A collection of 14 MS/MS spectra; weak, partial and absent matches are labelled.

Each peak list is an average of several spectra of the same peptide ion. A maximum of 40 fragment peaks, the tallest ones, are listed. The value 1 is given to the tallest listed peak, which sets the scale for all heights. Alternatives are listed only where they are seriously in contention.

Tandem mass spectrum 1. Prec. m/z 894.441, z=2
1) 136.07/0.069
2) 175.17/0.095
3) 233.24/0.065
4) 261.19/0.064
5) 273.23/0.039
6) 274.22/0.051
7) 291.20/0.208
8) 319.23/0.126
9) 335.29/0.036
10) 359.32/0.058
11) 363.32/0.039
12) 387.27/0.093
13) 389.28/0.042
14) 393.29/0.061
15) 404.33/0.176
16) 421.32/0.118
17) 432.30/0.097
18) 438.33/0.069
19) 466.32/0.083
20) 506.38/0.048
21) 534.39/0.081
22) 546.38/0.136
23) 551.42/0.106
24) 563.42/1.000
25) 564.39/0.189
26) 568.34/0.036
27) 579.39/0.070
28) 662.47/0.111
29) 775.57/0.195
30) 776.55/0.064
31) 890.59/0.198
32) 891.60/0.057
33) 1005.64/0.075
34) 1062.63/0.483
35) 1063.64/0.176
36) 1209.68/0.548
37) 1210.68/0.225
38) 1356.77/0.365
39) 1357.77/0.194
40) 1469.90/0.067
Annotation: 175.17: y1; 466.32: y3; 563.42: y4; 662.47: y5; 775.57: y6; 890.59: y7; 1005.64: y8; 1062.63: y9; 1209.68: y10; 1356.77: y11; 1469.90: y12; 319.23: b4; 432.30: b5; 579.39: b6; 546.38: y4-17; 291.20: a4; 404.33: a5; 551.42: a6; 136.07: imm Y; 564.39: y4 iso1; 776.55: y6 iso1; 891.60: y7 iso1; 1063.64: y9 iso1; 1210.68: y10 iso1; 1357.77: y11 iso1
Proposed peptide: GGGFLFFGDDLVPYQR (high)

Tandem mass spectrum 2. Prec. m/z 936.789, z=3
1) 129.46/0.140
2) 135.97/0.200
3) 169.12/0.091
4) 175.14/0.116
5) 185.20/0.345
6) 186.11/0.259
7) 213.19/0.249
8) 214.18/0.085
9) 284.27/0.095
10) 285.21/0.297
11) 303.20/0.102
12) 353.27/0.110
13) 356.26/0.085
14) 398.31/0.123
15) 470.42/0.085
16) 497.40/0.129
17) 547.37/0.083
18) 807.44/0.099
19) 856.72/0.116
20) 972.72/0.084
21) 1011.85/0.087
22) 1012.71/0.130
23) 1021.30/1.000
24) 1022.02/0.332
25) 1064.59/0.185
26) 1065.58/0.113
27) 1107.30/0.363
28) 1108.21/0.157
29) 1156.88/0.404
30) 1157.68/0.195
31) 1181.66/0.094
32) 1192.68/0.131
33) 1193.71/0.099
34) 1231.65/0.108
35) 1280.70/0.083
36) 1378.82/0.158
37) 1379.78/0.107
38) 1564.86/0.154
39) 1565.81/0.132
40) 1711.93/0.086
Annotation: 175.14: y1; 303.20: y3; 547.37: y5; 807.44: y7; 1064.59: y9; 1192.68: y10; 1378.82: y11; 1564.86: y13; 1711.93: y14; 856.72: y14(2+); 972.72: y16(2+); 1021.30: y17(2+); 1107.30: y19(2+); 1156.88: y20(2+); 213.19: b2; 284.27: b3; 398.31: b4; 497.40: b5; 285.21: y3-18; 185.20: a2; 1065.58: y9 iso1; 1193.71: y10 iso1; 1379.78: y11 iso1; 1565.81: y13 iso1
Proposed peptide: IVANVVGDPTMFGEWKQEMELMAGR (high)

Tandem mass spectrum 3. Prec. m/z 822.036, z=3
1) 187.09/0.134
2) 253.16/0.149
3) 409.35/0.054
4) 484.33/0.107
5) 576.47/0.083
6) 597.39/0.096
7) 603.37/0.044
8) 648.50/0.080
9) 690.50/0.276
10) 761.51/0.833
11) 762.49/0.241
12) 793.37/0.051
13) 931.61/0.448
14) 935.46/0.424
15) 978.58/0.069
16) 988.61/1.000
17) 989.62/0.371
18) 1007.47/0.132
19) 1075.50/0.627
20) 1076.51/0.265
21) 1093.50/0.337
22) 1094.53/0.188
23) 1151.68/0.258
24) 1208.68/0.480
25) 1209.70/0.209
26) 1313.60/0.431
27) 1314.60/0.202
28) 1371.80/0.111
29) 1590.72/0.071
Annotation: 690.50: y6; 761.51: y7; 931.61: y9; 988.61: y10; 1151.68: y11; 576.47: y11(2+); 1208.68: y12; 1371.80: y13; 253.16: b2; 935.46: b8; 1093.50: b10; 1313.60: b12; 1590.72: b15; 1075.50: b10-18; 648.50: b12-18(2+); 978.58: a9; 762.49: y7 iso1; 989.62: y10 iso1; 1076.51: b10-18 iso1; 1094.53: b10 iso1; 1209.70: y12 iso1; 1314.60: b12 iso1
Proposed peptide: HDAFYGEDASYGYGGIADDLSIK (fairly high)

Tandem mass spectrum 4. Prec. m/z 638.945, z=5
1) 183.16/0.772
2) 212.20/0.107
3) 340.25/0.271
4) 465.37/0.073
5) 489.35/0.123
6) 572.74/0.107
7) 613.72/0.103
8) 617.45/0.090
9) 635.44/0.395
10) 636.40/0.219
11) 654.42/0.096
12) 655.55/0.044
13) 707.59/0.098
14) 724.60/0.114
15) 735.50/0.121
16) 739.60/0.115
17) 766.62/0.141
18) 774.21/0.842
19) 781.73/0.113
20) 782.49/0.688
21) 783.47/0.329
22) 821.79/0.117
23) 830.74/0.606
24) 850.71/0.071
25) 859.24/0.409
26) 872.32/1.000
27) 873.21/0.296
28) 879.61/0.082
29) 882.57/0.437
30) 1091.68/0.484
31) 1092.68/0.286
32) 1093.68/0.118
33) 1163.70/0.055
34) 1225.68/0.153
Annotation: 635.44: y5; 782.49: y6; 1091.68: y9; 766.62: y13(2+); 572.74: y15(3+); 1225.68: b11; 613.72: b11(2+); 774.21: b14(2+); 830.74: b15(2+); 617.45: y5-18; 212.20: b2-18; 465.37: b4-17; 821.79: b15-18(2+); 872.32: b16-18(2+); 783.47: y6 iso1; 1092.68: y9 iso1
Proposed peptide: KTDHVSIDTEVHLALTPLEPIVFFGFHK (fairly high)

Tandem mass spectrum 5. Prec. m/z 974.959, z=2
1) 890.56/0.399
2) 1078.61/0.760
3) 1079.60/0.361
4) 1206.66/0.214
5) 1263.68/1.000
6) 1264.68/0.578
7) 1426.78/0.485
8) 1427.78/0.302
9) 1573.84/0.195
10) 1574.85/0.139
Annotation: 890.56: y8; 1078.61: y10; 1206.66: y11; 1263.68: y12; 1426.78: y13; 1573.84: y14; 1079.60: y10 iso1; 1264.68: y12 iso1; 1427.78: y13 iso1; 1574.85: y14 iso1
Proposed peptide: FVEFYGQGMSELSLADR (fairly high)

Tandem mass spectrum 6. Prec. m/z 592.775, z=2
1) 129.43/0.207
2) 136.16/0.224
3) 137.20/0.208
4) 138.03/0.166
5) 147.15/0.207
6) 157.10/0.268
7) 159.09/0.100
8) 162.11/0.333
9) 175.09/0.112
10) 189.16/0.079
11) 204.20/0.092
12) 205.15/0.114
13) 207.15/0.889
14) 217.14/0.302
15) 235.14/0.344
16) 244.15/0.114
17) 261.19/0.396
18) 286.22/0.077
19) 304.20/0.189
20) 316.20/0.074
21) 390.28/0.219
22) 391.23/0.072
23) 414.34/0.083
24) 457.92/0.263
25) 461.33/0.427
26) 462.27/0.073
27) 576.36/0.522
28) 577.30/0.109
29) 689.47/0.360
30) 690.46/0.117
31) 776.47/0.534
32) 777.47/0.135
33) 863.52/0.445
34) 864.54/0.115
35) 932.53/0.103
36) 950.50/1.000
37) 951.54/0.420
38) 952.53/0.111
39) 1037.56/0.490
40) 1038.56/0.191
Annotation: 147.15: y1; 204.20: y2; 261.19: y3; 390.28: y4; 461.33: y5; 576.36: y6; 689.47: y7; 776.47: y8; 863.52: y9; 950.50: y10; 1037.56: y11; 235.14: b2; 1038.56: b11; 244.15: y3-17; 932.53: y10-18; 217.14: b2-18; 304.20: b3-18; 207.15: a2; 462.27: y5 iso1; 577.30: y6 iso1; 690.46: y7 iso1; 777.47: y8 iso1; 864.54: y9 iso1; 951.54: y10 iso1
Proposed peptide: FSSSSLDAEGGK (high)

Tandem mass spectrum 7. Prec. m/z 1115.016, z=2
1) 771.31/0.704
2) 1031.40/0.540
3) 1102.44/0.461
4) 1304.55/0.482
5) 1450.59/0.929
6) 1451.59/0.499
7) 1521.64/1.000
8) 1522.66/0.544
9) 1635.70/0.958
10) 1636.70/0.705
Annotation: 771.31: y7; 1031.40: y9; 1102.44: y10; 1450.59: y13; 1521.64: y14; 1635.70: y15; 1451.59: y13 iso1; 1522.66: y14 iso1; 1636.70: y15 iso1
Proposed peptide: IETLHNAFNSAMESTGYTSR (fairly high)

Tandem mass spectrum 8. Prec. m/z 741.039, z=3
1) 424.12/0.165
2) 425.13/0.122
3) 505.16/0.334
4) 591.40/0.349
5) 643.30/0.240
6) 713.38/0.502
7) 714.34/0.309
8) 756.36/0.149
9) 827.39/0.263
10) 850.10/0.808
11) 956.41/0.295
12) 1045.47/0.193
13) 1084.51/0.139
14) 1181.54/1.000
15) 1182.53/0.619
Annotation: 425.13: y3; 643.30: y5; 756.36: y6; 827.39: y7; 956.41: y8; 1084.51: y9; 1181.54: y10; 591.40: y10(2+); 850.10: y14(2+); 424.12: b5; 505.16: b6-18; 1182.53: y10 iso1
Proposed peptide: GAGHTVPEYKPQEALAFYSR (fairly high)

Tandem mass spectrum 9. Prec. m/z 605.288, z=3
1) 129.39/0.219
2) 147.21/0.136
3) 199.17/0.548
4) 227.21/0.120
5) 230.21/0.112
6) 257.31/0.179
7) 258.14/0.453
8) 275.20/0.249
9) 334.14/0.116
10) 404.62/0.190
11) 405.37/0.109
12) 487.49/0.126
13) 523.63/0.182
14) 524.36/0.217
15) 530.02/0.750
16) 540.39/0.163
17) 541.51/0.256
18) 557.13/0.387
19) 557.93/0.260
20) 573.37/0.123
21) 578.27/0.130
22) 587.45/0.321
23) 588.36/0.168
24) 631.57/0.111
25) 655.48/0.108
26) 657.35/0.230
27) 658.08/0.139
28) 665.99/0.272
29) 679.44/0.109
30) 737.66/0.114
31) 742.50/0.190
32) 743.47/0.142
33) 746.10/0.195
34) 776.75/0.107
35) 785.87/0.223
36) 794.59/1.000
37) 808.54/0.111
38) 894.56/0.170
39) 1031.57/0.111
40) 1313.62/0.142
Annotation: 147.21: y1; 275.20: y2; 578.27: y5; 679.44: y6; 894.56: y8; 1031.57: y9; 665.99: y12(2+); 746.10: y13(2+); 794.59: y14(2+); 530.02: y14(3+); 227.21: b2; 257.31: y2-18; 258.14: y2-17; 1313.62: y12-17; 199.17: a2
Proposed peptide: ILPC[Carbamidomethyl]NNAHNTTSTDQK (high)

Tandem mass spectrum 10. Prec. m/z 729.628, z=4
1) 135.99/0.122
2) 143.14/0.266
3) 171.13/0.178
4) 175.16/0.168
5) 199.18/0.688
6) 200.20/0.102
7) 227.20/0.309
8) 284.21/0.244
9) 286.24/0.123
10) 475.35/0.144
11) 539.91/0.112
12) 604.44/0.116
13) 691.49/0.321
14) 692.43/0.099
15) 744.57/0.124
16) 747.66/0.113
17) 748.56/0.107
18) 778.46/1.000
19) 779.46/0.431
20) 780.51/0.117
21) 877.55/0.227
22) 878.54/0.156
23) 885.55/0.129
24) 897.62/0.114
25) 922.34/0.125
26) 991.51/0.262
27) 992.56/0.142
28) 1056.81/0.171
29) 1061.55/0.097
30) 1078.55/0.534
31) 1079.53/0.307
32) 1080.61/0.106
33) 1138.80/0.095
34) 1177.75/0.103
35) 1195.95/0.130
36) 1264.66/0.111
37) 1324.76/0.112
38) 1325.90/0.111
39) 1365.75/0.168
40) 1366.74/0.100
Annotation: 175.16: y1; 475.35: y3; 604.44: y4; 691.49: y5; 778.46: y6; 877.55: y7; 991.51: y8; 1078.55: y9; 539.91: y9(2+); 1177.75: y10; 1264.66: y11; 1365.75: y12; 922.34: y16(2+); 1056.81: y19(2+); 1195.95: y21(2+); 227.20: b2; 284.21: b3; 1061.55: y9-17; 199.18: a2; 692.43: y5 iso1; 779.46: y6 iso1; 878.54: y7 iso1; 992.56: y8 iso1; 1079.53: y9 iso1; 1366.74: y12 iso1
Proposed peptide: ILGLEDYGIVHQLVTSVSNVSSEYHR (high)

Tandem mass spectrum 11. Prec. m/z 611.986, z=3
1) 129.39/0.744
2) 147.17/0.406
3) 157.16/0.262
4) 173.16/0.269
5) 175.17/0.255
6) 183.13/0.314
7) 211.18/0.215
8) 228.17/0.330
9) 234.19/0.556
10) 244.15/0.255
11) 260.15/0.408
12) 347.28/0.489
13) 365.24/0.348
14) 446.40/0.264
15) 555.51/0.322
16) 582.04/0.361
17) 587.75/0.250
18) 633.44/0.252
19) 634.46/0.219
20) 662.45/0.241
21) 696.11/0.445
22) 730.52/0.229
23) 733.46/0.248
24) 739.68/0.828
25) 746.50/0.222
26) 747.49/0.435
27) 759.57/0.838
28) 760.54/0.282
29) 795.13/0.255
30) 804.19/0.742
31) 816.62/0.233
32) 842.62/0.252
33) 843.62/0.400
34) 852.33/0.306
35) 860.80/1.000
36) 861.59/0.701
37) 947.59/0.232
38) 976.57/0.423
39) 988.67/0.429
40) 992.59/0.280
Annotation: 147.17: y1; 234.19: y2; 347.28: y3; 446.40: y4; 662.45: y6; 759.57: y7; 988.67: y9; 587.75: y11(2+); 696.11: y13(2+); 739.68: y14(2+); 804.19: y15(2+); 860.80: y16(2+); 228.17: b2; 747.49: b7; 947.59: b9; 730.52: y14-18(2+); 795.13: y15-18(2+); 211.18: b2-17; 760.54: y7 iso1
Proposed peptide: INESSESVTKPTDVLSK (high)

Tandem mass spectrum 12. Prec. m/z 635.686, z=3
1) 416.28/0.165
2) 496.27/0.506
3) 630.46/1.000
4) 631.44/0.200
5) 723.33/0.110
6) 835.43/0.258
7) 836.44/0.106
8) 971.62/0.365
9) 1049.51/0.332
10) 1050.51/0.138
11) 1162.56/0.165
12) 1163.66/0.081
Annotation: 416.28: y3; 630.46: y5; 971.62: y8; 496.27: b5; 835.43: b8; 1049.51: b10; 1162.56: b11; 631.44: y5 iso1; 836.44: b8 iso1; 1050.51: b10 iso1; 1163.66: b11 iso1
Proposed peptide: GSHDVPEIVDLIITLQR (fairly high)

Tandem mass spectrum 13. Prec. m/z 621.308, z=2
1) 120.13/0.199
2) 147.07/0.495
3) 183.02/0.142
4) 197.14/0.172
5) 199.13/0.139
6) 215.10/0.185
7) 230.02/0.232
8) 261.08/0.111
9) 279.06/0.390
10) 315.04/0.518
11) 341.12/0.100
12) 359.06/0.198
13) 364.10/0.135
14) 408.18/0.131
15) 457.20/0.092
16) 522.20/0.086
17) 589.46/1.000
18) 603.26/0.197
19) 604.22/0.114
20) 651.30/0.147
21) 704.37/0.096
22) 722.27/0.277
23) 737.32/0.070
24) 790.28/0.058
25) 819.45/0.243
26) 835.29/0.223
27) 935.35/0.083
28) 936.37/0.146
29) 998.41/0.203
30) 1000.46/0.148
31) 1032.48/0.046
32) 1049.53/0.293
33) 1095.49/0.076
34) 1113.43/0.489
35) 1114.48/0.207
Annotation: 147.07: y1; 998.41: y8; 1113.43: y9; 359.06: b3; 722.27: b6; 835.29: b7; 341.12: b3-18; 279.06: b5-18(2+); 120.13: imm F; 1114.48: y9 iso1
Proposed peptide: KDDSEFLM[Oxidation]LK (high)

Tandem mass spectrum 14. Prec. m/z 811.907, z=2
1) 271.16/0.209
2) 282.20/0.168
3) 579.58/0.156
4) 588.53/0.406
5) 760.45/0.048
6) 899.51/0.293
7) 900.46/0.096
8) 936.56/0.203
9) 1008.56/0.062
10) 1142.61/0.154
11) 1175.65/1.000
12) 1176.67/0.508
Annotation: 899.51: y8; 1142.61: y11; 271.16: b4; 900.46: y8 iso1
Proposed peptide: GVGGLPAATGTM[Oxidation]NPAHR (low)

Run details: The sample derives from Zea mays. Fragmentation mode: HCD. Fragments were measured at unit resolution, so match them within 0.5 m/z.